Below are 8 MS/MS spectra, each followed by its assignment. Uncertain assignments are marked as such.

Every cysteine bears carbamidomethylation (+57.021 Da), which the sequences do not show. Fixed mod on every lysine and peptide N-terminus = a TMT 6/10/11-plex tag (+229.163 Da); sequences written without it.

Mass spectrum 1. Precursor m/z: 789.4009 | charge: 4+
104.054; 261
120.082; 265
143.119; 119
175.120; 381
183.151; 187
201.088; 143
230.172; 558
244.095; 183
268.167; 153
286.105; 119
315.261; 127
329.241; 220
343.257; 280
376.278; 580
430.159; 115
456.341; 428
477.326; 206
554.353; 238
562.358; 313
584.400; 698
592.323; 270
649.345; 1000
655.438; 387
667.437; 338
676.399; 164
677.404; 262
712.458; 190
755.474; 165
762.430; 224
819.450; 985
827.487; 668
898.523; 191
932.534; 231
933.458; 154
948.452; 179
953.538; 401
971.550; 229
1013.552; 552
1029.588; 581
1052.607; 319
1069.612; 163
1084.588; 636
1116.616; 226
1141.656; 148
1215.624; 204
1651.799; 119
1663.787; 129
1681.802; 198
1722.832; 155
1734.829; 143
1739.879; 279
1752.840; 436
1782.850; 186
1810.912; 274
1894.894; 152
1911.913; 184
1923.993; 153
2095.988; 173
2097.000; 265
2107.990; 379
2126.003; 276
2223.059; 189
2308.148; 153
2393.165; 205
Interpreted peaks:
| m/z | ion |
|---|---|
| 104.054 | imm(M) |
| 120.082 | imm(F) |
| 175.120 | y(1)+ |
| 230.172 | tag ion |
| 244.095 | int. AGD |
| 268.167 | int. PLG |
| 315.261 | a(1)+ |
| 343.257 | b(1)+ |
| 456.341 | b(2)+ |
| 584.400 | b(3)+ |
| 592.323 | y(6)+ |
| 649.345 | y(7)+ |
| 655.438 | b(4)+ |
| 712.458 | b(5)+ |
| 762.430 | y(8)+ |
| 819.450 | y(9)+ |
| 827.487 | b(6)+ |
| 898.523 | b(7)+ |
| 932.534 | y(10)+ |
| 1013.552 | b(8)+ |
| 1029.588 | y(11)+ |
| 1084.588 | b(9)+ |
| 1116.616 | y(12)+ |
| 1215.624 | b(10)+ |
| 1681.802 | y(18)-NH3+ |
| 2107.990 | b(20)-H2O+ |
| 2126.003 | b(20)+ |
| 2223.059 | b(21)+ |
| 2393.165 | b(23)+ |
Best match: LIQAGDADAMLAGGAESTVSPLGIGGFAAAR with a potassium ion in place of a proton (+37.956 Da); the site is not settled
Confidence: 90%
Lower-ranked matches: none
Protein: 3-oxoacyl-[acyl-carrier-protein] synthase 2 (fabF, Q0K8M3)
Protein positions: 177-207

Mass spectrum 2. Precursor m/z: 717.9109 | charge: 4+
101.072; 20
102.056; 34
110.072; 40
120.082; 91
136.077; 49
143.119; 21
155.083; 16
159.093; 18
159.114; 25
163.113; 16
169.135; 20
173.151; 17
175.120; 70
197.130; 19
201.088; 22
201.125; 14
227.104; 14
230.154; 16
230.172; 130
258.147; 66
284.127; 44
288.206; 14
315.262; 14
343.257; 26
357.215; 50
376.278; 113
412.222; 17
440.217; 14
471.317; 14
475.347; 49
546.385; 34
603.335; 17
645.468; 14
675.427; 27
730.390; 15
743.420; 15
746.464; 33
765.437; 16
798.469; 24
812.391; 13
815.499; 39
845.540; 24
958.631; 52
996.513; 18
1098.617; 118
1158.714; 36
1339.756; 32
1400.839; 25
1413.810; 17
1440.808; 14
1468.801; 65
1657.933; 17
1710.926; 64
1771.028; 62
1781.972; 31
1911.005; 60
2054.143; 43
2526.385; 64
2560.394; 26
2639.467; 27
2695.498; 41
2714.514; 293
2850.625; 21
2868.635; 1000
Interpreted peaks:
| m/z | ion |
|---|---|
| 101.072 | imm(Q) |
| 102.056 | imm(E) |
| 175.120 | y(1)+ |
| 230.172 | tag ion |
| 284.127 | int. PAD |
| 315.262 | a(1)+ |
| 343.257 | b(1)+ |
| 471.317 | b(3)+ |
| 645.468 | y(3)+ |
| 765.437 | y(11)++ |
| 798.469 | b(6)-NH3+ |
| 815.499 | b(6)+ |
| 845.540 | y(5)+ |
| 958.631 | y(6)+ |
| 1098.617 | b(9)+ |
| 1158.714 | y(8)+ |
| 1339.756 | b(11)+ |
| 1400.839 | y(10)+ |
| 1440.808 | a(12)+ |
| 1468.801 | b(12)+ |
| 1657.933 | y(12)+ |
| 1710.926 | b(14)+ |
| 1771.028 | y(13)+ |
| 1781.972 | b(15)+ |
| 1911.005 | b(16)+ |
| 2054.143 | y(16)+ |
| 2526.385 | y(21)+ |
| 2868.635 | p+ |
Best match: IGATSRPADIQELEAEIAQ[Deamidated]LKR
Confidence: 98%
Lower-ranked matches: none
Formula: C119[13C]8H216N32[15N]2O40
Theoretical neutral mass: 2867.6122 Da
Error: +0.8 ppm
Protein: ATP-dependent Clp protease ATP-binding subunit (clpC2, Q0K1F3)
Protein positions: 491-512

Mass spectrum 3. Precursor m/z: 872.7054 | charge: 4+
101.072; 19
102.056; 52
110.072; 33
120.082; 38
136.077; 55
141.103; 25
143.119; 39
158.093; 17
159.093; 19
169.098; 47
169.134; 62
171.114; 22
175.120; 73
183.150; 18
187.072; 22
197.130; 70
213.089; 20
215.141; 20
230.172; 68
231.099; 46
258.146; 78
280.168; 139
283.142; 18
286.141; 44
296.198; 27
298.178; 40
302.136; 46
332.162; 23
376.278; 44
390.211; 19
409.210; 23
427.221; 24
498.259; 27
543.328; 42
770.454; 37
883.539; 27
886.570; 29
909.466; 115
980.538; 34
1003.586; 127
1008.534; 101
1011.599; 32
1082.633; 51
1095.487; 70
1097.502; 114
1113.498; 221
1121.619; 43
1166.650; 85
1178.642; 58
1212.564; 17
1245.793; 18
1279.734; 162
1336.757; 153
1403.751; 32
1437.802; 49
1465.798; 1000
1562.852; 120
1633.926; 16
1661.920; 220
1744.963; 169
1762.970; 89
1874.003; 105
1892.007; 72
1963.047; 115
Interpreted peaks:
| m/z | ion |
|---|---|
| 101.072 | imm(Q) |
| 102.056 | imm(E) |
| 120.082 | imm(F) |
| 136.077 | imm(Y) |
| 143.119 | int. LG-CO |
| 158.093 | y(1)-NH3+ |
| 169.134 | int. PV-CO |
| 171.114 | int. LG |
| 175.120 | y(1)+ |
| 187.072 | int. GE |
| 197.130 | int. PV |
| 213.089 | int. TE-H2O |
| 215.141 | int. IT |
| 230.172 | tag ion |
| 231.099 | int. TE |
| 280.168 | int. PVT-H2O |
| 298.178 | int. PVT |
| 302.136 | int. TAE |
| 390.211 | y(3)+ |
| 427.221 | int. EPVT |
| 498.259 | int. PVTEA |
| 1003.586 | b(5)+ |
| 1095.487 | y(9)-H2O+ |
| 1113.498 | y(9)+ |
| 1166.650 | b(6)+ |
| 1212.564 | y(10)+ |
| 1279.734 | b(7)+ |
| 1336.757 | b(8)+ |
| 1437.802 | a(9)+ |
| 1465.798 | b(9)+ |
| 1562.852 | b(10)+ |
| 1633.926 | a(11)+ |
| 1661.920 | b(11)+ |
| 1744.963 | b(12)-H2O+ |
| 1762.970 | b(12)+ |
| 1874.003 | b(13)-H2O+ |
| 1892.007 | b(13)+ |
| 1963.047 | b(14)+ |
Best match: KTAEDYLGEPVTEAVITVP[Oxidation]AYFNDSQR
Confidence: 65%
Lower-ranked matches: none

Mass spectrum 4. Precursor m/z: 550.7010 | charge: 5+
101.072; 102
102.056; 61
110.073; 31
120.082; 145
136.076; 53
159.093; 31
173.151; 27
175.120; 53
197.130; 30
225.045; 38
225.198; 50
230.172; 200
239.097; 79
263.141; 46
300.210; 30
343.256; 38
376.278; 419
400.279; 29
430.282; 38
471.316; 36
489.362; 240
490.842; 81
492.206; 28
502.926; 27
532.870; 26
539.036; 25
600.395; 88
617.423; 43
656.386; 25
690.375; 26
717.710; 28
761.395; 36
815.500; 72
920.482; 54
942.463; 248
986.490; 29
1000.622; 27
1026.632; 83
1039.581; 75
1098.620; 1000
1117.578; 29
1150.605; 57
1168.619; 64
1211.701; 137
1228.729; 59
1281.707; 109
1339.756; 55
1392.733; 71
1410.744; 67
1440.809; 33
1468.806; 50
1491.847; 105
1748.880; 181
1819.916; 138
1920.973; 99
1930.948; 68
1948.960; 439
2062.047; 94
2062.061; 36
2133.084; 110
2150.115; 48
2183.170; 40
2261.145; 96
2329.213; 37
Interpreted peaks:
| m/z | ion |
|---|---|
| 101.072 | imm(Q) |
| 102.056 | imm(E) |
| 230.172 | tag ion |
| 343.256 | b(1)+ |
| 376.278 | y(1)+ |
| 400.279 | b(2)+ |
| 471.316 | b(3)+ |
| 489.362 | y(2)+ |
| 600.395 | y(3)-NH3+ |
| 617.423 | y(3)+ |
| 761.395 | y(11)-NH3++ |
| 815.500 | b(6)+ |
| 1098.620 | b(9)+ |
| 1150.605 | y(8)-H2O+ |
| 1168.619 | y(8)+ |
| 1211.701 | b(10)+ |
| 1281.707 | y(9)+ |
| 1339.756 | b(11)+ |
| 1392.733 | y(10)-H2O+ |
| 1410.744 | y(10)+ |
| 1440.809 | a(12)+ |
| 1468.806 | b(12)+ |
| 1748.880 | b(14)+ |
| 1819.916 | b(15)+ |
| 1920.973 | a(16)+ |
| 1930.948 | b(16)-H2O+ |
| 1948.960 | b(16)+ |
| 2062.047 | b(17)+ |
| 2133.084 | b(18)+ |
| 2261.145 | b(19)+ |
Best match: IGATSRPADIQELEAEIAQLK + a calcium ion in place of two protons (+37.947 Da) (site open)
Confidence: 90%
Lower-ranked matches: none
Protein: ATP-dependent Clp protease ATP-binding subunit (clpC2, Q0K1F3)
Protein positions: 491-511

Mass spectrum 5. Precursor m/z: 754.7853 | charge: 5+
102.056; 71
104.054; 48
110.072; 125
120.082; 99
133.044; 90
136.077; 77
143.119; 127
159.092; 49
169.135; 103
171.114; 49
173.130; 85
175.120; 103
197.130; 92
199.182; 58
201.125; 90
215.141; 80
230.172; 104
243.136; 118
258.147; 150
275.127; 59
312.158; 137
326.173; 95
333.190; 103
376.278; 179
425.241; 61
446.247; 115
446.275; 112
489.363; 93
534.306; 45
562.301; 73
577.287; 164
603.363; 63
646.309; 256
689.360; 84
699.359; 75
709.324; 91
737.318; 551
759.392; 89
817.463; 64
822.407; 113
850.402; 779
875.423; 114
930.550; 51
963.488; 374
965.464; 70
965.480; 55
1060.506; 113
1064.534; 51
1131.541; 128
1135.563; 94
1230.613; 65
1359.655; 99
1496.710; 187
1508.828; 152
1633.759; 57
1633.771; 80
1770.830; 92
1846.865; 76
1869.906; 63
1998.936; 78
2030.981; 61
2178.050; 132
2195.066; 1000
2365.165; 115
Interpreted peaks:
| m/z | ion |
|---|---|
| 102.056 | imm(E) |
| 104.054 | imm(M) |
| 110.072 | imm(H) |
| 133.044 | imm(C(cam)) |
| 143.119 | int. LG-CO |
| 169.135 | int. PV-CO |
| 171.114 | int. LG |
| 173.130 | int. SL-CO |
| 175.120 | y(1)+ |
| 197.130 | int. PV |
| 201.125 | int. SL |
| 215.141 | int. LE-CO |
| 230.172 | tag ion |
| 243.136 | int. LE |
| 258.147 | int. SLG |
| 275.127 | int. HH |
| 326.173 | int. PVE |
| 333.190 | y(3)+ |
| 425.241 | int. PVEV |
| 446.247 | b(2)+ |
| 446.275 | y(4)+ |
| 562.301 | int. PVEVH |
| 577.287 | b(3)+ |
| 689.360 | y(6)+ |
| 699.359 | int. PVEVHH |
| 709.324 | a(4)+ |
| 737.318 | b(4)+ |
| 822.407 | a(5)+ |
| 850.402 | b(5)+ |
| 875.423 | y(8)+ |
| 963.488 | b(6)+ |
| 1060.506 | y(10)+ |
| 1131.541 | y(11)+ |
| 1230.613 | y(12)+ |
| 1359.655 | y(13)+ |
| 1496.710 | y(14)+ |
| 1633.771 | y(15)+ |
| 1770.830 | y(16)+ |
| 1869.906 | y(17)+ |
| 1998.936 | y(18)+ |
| 2178.050 | y(20)-NH3+ |
| 2195.066 | y(20)+ |
| 2365.165 | y(22)+ |
Best match: SEMCLILESLGIPVEVHHHEVAGQGQ[Deamidated]NEIGTR
Confidence: 90%
Lower-ranked matches: none
Formula: C158[13C]4H262N45[15N]O53S2
Theoretical neutral mass: 3768.8766 Da
Error: +3.6 ppm
Protein: Glutamine synthetase (glnA1, Q0K990)
Protein positions: 196-227

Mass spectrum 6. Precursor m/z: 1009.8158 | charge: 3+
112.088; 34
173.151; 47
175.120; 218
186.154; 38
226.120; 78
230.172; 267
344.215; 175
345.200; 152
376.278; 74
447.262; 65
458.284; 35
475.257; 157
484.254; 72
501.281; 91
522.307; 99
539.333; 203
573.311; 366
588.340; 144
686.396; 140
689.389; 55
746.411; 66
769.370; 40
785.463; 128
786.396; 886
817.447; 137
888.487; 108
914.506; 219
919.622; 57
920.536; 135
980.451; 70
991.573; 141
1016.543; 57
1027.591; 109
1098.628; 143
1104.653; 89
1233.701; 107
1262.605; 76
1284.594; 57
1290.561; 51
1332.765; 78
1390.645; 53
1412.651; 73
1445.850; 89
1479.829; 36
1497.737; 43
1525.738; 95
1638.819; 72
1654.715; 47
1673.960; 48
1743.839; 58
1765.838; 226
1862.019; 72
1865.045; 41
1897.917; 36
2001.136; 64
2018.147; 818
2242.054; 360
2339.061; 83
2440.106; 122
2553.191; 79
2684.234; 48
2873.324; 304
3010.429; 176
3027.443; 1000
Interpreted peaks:
| m/z | ion |
|---|---|
| 112.088 | imm(R-NH3) |
| 175.120 | y(1)+ |
| 230.172 | tag ion |
| 344.215 | b(1)+ |
| 447.262 | a(2)+ |
| 475.257 | b(2)+ |
| 484.254 | y(4)-NH3+ |
| 501.281 | y(4)+ |
| 588.340 | b(3)+ |
| 689.389 | b(4)+ |
| 746.411 | b(5)+ |
| 769.370 | y(7)-NH3+ |
| 786.396 | y(7)+ |
| 817.447 | b(6)+ |
| 888.487 | b(7)+ |
| 1016.543 | b(8)+ |
| 1284.594 | b(10)+ |
| 1290.561 | y(12)+ |
| 1412.651 | b(12)+ |
| 1497.737 | a(13)+ |
| 1525.738 | b(13)+ |
| 1638.819 | b(14)+ |
| 1897.917 | b(16)+ |
| 2242.054 | b(20)+ |
| 2339.061 | y(23)+ |
| 2440.106 | y(24)+ |
| 2553.191 | y(25)+ |
| 2684.234 | y(26)+ |
| 3027.443 | p+ |
Best match: NMITGAAQMDGAILVCSAADGPMPQTR with a sodium ion in place of a proton (+21.982 Da); the site is not settled
Confidence: 90%
Lower-ranked matches: none
Protein: Elongation factor Tu (tuf1, Q0K5Z9)
Protein positions: 91-117

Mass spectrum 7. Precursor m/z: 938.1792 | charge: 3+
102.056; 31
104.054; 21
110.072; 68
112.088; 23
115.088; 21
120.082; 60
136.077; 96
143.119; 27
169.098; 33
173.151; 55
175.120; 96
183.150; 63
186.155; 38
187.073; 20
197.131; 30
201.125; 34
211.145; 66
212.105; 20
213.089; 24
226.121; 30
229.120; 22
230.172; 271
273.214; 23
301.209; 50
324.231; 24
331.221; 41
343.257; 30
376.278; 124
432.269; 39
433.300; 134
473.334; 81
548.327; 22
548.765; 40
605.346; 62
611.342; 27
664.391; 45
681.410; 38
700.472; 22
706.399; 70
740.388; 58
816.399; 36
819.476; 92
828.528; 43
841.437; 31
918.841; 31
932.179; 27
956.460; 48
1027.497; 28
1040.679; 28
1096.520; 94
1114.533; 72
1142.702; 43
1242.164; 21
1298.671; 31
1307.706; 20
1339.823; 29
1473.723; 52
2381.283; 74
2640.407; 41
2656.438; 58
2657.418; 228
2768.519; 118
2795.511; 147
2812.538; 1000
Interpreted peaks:
| m/z | ion |
|---|---|
| 102.056 | imm(E) |
| 104.054 | imm(M) |
| 112.088 | imm(R-NH3) |
| 136.077 | imm(Y) |
| 175.120 | y(1)+ |
| 230.172 | tag ion |
| 331.221 | b(1)+ |
| 432.269 | b(2)+ |
| 700.472 | y(4)+ |
| 828.528 | y(6)+ |
| 932.179 | p-H2O+++ |
| 1040.679 | y(8)+ |
| 1339.823 | y(11)+ |
| 1473.723 | b(11)+ |
| 2381.283 | y(20)+ |
| 2812.538 | p+ |
Best match: TTPSIIAYMEDGEILVGAPAKR and a sodium ion in place of a proton (+21.982 Da), position not fixed by the fragments
Confidence: 40%
Lower-ranked matches: none

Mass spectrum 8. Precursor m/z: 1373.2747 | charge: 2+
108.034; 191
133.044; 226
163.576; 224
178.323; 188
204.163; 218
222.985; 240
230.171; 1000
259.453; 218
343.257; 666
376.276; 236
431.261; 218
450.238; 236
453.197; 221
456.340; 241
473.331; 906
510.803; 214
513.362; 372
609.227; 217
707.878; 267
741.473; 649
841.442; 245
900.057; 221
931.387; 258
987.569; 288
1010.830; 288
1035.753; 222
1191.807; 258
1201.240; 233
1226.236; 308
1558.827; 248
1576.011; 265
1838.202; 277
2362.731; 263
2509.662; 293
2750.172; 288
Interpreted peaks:
| m/z | ion |
|---|---|
| 133.044 | imm(C(cam)) |
| 230.171 | tag ion |
| 343.257 | b(1)+ |
| 376.276 | y(1)+ |
| 456.340 | b(2)+ |
| 473.331 | y(2)+ |
| 513.362 | b(3)+ |
| 741.473 | b(5)+ |
| 987.569 | y(7)+ |
Best match: IIGIDLGTTNSCVAILEGNTPK via the M+1 peak
Confidence: 90%
Lower-ranked matches: none
Formula: C114[13C]8H208N28[15N]2O38S
Theoretical neutral mass: 2743.5196 Da
Protein: Chaperone protein DnaK (dnaK, Q0K757)
Protein positions: 4-25

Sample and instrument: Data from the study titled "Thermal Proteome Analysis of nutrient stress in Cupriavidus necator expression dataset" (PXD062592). The sample was prepared from Cupriavidus necator H16. Peptides were generated by digestion with trypsin. Instrument | Q Exactive. The peak lists were processed by MaxQuant, which moves fragments of known charge to their 1+ m/z.